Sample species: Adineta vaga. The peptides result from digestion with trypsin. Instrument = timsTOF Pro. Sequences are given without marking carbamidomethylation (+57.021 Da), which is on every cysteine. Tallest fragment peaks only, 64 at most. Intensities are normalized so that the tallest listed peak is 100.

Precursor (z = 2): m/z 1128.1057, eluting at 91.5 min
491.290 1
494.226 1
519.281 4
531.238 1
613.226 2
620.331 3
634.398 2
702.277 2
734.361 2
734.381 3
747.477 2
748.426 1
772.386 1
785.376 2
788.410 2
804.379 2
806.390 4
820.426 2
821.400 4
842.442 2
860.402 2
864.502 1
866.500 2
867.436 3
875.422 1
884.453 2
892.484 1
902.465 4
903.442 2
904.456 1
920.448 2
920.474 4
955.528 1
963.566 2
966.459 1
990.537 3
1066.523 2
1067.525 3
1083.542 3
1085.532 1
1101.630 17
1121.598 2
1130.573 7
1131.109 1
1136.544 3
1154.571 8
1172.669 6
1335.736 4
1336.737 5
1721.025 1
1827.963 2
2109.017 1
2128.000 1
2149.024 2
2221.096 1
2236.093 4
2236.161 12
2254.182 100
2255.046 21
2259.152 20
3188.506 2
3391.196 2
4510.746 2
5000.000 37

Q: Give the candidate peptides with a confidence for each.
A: YLLETNSVYAPQELFQVIK, probability 0.99

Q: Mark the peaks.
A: 491.29 a4, 519.28 b4, 620.33 b5, 634.40 y5, 734.38 b6, 747.48 y6, 804.38 b7-NH3, 821.40 b7, 892.48 a8, 902.47 b8-H2O, 903.44 b8-NH3, 920.47 b8, 1066.52 b9-NH3, 1067.53 b9-NH3 iso1, 1083.54 b9, 1101.63 y9, 1154.57 b10, 1172.67 y10, 1335.74 y11, 1336.74 y11 iso1